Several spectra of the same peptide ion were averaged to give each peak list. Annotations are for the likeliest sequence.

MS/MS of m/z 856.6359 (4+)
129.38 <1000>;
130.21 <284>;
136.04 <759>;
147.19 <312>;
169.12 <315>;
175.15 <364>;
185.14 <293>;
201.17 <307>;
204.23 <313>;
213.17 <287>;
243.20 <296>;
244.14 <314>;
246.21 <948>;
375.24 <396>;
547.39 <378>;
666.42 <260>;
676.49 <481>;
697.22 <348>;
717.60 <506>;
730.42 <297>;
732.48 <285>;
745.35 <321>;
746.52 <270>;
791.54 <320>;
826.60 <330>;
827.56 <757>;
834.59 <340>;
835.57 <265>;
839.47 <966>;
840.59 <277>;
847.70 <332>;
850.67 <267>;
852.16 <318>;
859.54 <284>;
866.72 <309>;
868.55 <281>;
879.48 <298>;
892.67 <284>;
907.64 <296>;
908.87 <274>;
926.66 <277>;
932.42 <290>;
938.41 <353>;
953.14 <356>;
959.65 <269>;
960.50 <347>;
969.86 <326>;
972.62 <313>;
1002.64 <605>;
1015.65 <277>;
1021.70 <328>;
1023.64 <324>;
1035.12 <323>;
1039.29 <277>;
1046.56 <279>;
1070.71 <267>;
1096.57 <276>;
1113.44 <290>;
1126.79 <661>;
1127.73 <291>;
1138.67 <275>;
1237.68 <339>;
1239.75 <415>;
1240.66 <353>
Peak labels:
129.38,a2
136.04,imm Y
175.15,y1
246.21,y2
547.39,y5
676.49,y6
730.42,a8
827.56,y14++ or b9-H2O
839.47,y7
840.59,y7 iso1
932.42,y25+++ or a10
938.41,y8
960.50,b10
1046.56,y28+++
1126.79,y10
1127.73,y10 iso1
1239.75,y11
1240.66,y11 iso1
Best hit: GVMNEVAGSDHSNVIEMHNYLTSVYEEGDAR (99%)
Modified residues: none | Intensity explained: 39% | Bond coverage: 10 of 30 | Residues the ladder does not order: G1-M3, N4-D10, H11-Y20, T22-S23, E27-D29

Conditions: Organism(s): Zea mays. The spectra were recorded with HCD fragmentation. Low-resolution MS/MS; allow 0.5 m/z on fragment masses.